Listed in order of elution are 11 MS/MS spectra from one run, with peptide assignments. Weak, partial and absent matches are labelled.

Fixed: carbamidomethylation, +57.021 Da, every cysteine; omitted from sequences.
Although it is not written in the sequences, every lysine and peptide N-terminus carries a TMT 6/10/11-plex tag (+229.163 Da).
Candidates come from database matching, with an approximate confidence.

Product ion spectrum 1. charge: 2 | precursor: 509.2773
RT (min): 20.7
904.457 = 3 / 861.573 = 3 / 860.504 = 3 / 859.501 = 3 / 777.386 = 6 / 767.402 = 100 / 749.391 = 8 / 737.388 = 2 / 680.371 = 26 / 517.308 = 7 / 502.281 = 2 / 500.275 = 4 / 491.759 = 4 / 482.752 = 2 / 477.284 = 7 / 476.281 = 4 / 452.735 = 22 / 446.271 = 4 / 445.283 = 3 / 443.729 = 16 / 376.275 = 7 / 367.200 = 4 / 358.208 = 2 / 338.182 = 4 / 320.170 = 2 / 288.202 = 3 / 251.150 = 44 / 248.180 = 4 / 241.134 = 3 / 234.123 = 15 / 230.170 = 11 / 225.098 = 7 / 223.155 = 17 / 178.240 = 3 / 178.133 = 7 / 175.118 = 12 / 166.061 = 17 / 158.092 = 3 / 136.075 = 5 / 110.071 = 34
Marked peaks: no assignments
Peptide call: unidentified

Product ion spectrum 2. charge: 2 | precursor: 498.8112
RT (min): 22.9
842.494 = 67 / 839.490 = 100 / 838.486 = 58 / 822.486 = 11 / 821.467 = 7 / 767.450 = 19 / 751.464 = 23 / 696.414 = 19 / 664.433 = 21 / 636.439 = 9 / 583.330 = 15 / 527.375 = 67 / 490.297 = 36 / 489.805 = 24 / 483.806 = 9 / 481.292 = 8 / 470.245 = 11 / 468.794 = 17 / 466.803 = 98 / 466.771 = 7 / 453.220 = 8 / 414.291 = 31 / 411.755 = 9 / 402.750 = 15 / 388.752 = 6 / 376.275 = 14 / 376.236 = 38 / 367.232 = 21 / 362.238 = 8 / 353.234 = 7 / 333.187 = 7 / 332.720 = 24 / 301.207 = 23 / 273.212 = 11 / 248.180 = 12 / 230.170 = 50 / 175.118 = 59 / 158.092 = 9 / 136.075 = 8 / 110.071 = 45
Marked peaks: 175.118 [y1 +R], 333.187 [y3 +SA], 470.245 [y4 +H], 583.330 [y5 +L], 696.414 [y6 +L], 301.207 [b1 +A], 414.291 [b2 +L], 527.375 [b3 +L], 664.433 [b4 +H], 332.720 [b4(2+)], 751.464 [b5 +S], 376.236 [b5(2+)], 411.755 [b6(2+) +A], 158.092 [y1-17], 453.220 [y4-17], 367.232 [b5-18(2+)], 402.750 [b6-18(2+)], 273.212 [a1], 636.439 [a4], 489.805 [precursor-18(2+)], 490.297 [precursor-17(2+)], 110.071 [H immonium], 230.170 [whole tag]
Peptide call: ALLHSAR - 0.85; or anything else - 0.15
Share of listed intensity explained: 56%; Protein match: Enoyl reductase (ER) domain-containing protein (CRYZ, A0ABI7XTE9)

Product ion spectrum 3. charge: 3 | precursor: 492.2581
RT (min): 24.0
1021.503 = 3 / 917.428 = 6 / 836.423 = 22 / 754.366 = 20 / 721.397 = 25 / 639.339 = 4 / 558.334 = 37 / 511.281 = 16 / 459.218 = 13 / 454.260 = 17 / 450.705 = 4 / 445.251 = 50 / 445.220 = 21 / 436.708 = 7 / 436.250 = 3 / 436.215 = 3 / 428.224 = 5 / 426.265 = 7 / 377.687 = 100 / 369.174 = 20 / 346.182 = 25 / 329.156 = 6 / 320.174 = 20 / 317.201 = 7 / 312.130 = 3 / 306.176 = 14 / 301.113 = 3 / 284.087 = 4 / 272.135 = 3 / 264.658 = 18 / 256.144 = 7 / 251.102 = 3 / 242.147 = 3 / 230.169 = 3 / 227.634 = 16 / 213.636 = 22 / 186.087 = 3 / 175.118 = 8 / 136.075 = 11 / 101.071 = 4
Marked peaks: no assignments
Peptide call: no confident match

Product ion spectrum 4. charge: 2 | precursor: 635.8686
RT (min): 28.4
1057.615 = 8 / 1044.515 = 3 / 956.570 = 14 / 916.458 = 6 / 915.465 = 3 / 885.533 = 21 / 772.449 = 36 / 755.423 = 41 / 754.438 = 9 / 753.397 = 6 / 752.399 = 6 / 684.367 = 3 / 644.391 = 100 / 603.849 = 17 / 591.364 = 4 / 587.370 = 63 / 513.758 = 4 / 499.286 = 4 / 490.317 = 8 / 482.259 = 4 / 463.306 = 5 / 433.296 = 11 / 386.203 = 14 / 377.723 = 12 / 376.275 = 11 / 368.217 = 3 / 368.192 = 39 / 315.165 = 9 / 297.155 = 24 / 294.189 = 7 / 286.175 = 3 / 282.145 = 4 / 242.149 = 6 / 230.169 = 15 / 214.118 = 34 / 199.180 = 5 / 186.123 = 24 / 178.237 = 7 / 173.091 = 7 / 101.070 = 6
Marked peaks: no assignments
Peptide call: unidentified

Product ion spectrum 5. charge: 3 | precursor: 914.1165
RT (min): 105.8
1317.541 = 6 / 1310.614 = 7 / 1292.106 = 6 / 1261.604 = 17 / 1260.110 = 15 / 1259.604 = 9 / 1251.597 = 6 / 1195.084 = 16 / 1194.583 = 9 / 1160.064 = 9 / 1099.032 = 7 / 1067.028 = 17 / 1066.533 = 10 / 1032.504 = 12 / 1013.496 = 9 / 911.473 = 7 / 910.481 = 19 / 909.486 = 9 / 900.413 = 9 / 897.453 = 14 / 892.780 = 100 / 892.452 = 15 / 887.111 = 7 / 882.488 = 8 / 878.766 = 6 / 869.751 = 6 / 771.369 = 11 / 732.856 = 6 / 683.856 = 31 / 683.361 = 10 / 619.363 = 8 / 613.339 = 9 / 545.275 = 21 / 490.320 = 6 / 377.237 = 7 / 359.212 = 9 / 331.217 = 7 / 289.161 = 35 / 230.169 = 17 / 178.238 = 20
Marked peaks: no assignments
Peptide call: no peptide assigned

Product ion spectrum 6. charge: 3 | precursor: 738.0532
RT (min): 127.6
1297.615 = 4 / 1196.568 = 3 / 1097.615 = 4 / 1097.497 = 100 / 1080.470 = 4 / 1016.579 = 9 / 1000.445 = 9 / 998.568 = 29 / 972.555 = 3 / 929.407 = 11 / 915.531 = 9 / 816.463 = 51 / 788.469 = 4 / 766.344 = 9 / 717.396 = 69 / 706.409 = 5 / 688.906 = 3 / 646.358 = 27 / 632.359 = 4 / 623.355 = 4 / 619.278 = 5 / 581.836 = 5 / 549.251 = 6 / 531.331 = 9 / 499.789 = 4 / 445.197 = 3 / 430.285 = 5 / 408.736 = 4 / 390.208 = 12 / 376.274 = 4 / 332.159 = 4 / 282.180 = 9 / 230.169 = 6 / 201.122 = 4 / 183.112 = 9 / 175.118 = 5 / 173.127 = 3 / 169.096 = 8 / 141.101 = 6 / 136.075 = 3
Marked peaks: no assignments
Peptide call: not identified

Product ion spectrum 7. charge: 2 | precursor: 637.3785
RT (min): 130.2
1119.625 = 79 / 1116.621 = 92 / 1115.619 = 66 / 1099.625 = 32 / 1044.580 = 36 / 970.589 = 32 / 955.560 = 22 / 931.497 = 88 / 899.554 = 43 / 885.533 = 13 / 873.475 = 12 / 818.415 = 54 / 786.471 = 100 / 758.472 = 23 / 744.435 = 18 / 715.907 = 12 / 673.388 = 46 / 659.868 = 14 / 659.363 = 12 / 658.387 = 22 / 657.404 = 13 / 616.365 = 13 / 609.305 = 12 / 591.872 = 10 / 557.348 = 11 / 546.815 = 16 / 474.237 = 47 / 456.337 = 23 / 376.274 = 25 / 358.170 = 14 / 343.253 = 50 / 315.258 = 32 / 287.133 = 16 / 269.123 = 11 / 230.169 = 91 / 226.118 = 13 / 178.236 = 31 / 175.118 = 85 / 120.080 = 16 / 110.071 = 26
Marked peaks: 175.118 [y1 +R], 658.387 [y5], 818.415 [y6 +C], 931.497 [y7 +L], 343.253 [b1 +L], 456.337 [b2 +L], 616.365 [b3 +C], 1099.625 [b7], 315.258 [a1], 230.169 [whole tag]
Peptide call: LLCEQLLR - 0.35; or LLCEQILR - 0.35; or anything else - 0.30
Mass alone cannot separate the I and L versions.

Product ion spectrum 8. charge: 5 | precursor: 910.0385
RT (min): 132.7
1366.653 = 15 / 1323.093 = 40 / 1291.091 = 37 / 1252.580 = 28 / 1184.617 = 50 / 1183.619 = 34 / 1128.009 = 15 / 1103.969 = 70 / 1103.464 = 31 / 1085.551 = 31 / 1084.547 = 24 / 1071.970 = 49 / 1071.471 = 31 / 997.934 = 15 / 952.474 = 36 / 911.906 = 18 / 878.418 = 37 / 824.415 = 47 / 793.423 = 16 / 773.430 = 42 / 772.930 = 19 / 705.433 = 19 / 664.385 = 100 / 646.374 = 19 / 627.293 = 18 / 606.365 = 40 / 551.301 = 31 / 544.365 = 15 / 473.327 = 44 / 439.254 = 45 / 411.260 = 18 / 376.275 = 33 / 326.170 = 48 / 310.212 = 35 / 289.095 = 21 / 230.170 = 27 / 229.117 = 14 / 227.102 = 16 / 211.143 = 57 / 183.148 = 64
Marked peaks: no assignments
Peptide call: unassigned
Some peaks fit a peptide that may have been co-isolated: YASICQQNGIVPIVEPEILPDGDHDLKR (4+), giving 551.301 [b3], 664.385 [b4], 824.415 [b5], 952.474 [b6], 1184.617 [y8]

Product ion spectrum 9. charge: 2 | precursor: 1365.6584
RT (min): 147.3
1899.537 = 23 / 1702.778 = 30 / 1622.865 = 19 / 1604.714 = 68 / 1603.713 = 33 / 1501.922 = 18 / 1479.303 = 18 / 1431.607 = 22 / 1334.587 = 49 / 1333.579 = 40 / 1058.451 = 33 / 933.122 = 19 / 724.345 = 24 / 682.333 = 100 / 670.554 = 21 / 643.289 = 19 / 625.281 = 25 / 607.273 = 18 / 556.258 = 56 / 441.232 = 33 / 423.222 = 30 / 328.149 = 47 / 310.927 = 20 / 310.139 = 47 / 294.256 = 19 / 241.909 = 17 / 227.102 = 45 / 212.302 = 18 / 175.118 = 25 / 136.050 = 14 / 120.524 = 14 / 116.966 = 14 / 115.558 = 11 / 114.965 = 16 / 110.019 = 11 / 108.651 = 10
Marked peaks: no assignments
Peptide call: unknown

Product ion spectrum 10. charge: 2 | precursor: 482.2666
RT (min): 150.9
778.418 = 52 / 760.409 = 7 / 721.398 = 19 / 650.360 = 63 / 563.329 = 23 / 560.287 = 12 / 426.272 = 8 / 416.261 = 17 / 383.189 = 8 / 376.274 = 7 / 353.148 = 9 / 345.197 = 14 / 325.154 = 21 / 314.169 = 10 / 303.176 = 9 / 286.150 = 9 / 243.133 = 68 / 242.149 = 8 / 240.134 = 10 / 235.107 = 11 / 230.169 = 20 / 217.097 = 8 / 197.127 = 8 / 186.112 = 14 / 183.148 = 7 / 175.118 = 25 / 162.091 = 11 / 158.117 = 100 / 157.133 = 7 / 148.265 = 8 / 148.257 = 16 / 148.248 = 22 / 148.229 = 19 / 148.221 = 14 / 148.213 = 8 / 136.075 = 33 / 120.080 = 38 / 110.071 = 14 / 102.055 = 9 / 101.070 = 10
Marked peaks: no assignments
Peptide call: no confident match

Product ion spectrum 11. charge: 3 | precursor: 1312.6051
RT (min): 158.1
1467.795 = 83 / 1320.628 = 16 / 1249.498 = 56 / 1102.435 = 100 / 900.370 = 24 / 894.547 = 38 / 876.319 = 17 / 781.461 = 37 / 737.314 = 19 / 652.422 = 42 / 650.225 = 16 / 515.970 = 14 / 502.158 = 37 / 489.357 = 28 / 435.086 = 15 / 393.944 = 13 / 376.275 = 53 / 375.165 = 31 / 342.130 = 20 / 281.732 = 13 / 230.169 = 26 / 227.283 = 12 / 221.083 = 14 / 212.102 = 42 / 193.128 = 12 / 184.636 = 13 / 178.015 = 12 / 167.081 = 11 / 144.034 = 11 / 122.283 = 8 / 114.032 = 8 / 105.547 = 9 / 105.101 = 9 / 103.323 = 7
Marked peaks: no assignments
Peptide call: no reliable match
Some peaks fit a peptide that may have been co-isolated: EMSCYSDFPFPEDCPNYVPNSQFLEYLK (3+), giving 376.275 [y1], 489.357 [y2], 652.422 [y3], 737.314 [b4], 781.461 [y4], 894.547 [y5], 1102.435 [b7]

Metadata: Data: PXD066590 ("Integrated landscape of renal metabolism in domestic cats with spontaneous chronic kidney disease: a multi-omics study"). Species: Felis catus. Enzyme: trypsin. Data acquired on Orbitrap Fusion Lumos.